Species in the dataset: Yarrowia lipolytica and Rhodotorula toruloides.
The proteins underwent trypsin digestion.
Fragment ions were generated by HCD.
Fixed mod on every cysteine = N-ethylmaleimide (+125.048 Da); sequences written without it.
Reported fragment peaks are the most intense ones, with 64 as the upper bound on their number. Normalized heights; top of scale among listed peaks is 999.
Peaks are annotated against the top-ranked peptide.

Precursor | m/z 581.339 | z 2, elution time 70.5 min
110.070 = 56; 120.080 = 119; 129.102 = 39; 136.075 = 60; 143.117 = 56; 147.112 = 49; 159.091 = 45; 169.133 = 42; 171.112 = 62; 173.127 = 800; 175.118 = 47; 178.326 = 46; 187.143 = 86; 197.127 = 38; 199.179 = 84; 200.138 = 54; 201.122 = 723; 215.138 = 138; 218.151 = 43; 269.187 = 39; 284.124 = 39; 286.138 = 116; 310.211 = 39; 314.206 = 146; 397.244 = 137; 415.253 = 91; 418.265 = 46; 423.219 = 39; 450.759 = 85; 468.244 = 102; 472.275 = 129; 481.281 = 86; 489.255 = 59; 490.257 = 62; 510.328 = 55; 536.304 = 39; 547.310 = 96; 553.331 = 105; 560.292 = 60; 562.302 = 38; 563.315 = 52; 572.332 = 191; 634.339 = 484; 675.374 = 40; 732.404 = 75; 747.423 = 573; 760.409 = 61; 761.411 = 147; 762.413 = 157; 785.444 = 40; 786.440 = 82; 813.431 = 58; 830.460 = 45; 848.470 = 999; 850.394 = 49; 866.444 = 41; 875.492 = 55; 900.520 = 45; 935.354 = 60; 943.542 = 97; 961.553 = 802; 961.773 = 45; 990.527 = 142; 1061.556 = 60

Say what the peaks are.
147.11 y1 +K | 218.15 y2 +A | 418.27 y4 +SL | 547.31 y5 +E | 634.34 y6 +S | 747.42 y7 +L | 848.47 y8 +T | 961.55 y9 +L | 481.28 y9^2 | 201.12 b2 +SL | 314.21 b3 +L | 415.25 b4 +T | 129.10 y1-H2O | 200.14 y2-H2O | 830.46 y8-H2O | 943.54 y9-H2O | 472.28 y9-H2O^2 | 397.24 b4-H2O | 510.33 b5-H2O | 813.43 b8-H2O | 173.13 a2 | 572.33 parent-H2O^2 | 187.14 LT-CO internal | 197.13 LT-H2O internal | 215.14 LT internal

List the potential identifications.
SLLTLSESLAK, confident

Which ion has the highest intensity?
m/z 848.470 is identified as y8, representing the last 8 residues (TLSESLAK), charge 1+.